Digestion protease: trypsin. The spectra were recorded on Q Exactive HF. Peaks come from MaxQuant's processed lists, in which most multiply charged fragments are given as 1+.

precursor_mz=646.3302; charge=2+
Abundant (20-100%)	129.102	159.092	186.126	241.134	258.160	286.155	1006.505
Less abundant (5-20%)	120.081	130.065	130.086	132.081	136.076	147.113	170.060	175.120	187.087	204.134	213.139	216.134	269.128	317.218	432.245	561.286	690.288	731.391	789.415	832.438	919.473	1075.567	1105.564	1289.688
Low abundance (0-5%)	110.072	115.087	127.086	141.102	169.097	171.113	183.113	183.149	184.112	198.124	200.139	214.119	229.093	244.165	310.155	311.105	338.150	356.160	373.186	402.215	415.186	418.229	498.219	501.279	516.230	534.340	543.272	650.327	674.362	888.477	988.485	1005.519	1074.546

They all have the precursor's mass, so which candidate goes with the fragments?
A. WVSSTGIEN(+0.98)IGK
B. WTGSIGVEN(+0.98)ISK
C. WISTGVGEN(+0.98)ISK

The answer is A. The counts of b and y ions that match are 13 for A, 2 for B and 2 for C.

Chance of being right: 99%
Interpreted peaks: 129.102 = y1-H2O | 130.086 = y1-NH3 | 147.113 = y1 | 159.092 = imm. W | 171.113 = int GI | 204.134 = y2 | 258.160 = a2 | 286.155 = b2 | 317.218 = y3 | 373.186 = b3 | 432.245 = y4 | 543.272 = y5-H2O | 561.286 = y5 | 674.362 = y6 | 731.391 = y7 | 832.438 = y8 | 919.473 = y9 | 988.485 = y10-H2O | 1006.505 = y10 | 1105.564 = y11